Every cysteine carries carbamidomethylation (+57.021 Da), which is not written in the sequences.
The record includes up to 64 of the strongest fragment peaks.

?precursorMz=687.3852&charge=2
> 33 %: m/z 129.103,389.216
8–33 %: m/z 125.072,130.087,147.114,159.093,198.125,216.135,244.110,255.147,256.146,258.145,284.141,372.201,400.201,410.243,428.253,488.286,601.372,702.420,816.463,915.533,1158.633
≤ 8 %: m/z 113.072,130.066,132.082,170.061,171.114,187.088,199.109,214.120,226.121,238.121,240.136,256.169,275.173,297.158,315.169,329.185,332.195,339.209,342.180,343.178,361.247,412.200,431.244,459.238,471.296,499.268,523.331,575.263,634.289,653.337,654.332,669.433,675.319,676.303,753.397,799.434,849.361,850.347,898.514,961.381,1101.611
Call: SKGWVNTLVGGQK
Match confidence: 99%
Alternative assignments: nothing close
Modifications: none | Mass error: +6.9 ppm | Intensity explained: 70% | From protein: Insulin-degrading enzyme (IDE, P14735) | Location: 352-364 | Taxon: Homo sapiens | Precursor neutral mass: 1372.756 Da
Explained peaks: 129.10 is y1-H2O, 130.09 is y1-NH3, 147.11 is y1, 159.09 is immonium W, 198.13 is b2-H2O, 199.11 is b2-NH3, 214.12 is internal-VN, 216.14 is b2, 244.11 is internal-GW, 255.15 is b3-H2O, 258.15 is y2-NH3, 275.17 is y2, 315.17 is y3-NH3, 329.19 is internal-NTL, 332.20 is y3, 342.18 is internal-VGGQ, 343.18 is internal-GWV, 389.22 is y4, 400.20 is internal-WVN, 428.25 is internal-VNTL, 431.24 is a4, 459.24 is b4, 488.29 is y5, 601.37 is y6, 702.42 is y7, 799.43 is y8-NH3, 816.46 is y8, 898.51 is y9-NH3, 915.53 is y9, 1101.61 is y10, 1158.63 is y11

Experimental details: Sample organism: Homo sapiens. enzyme=trypsin. Fragmentation: HCD.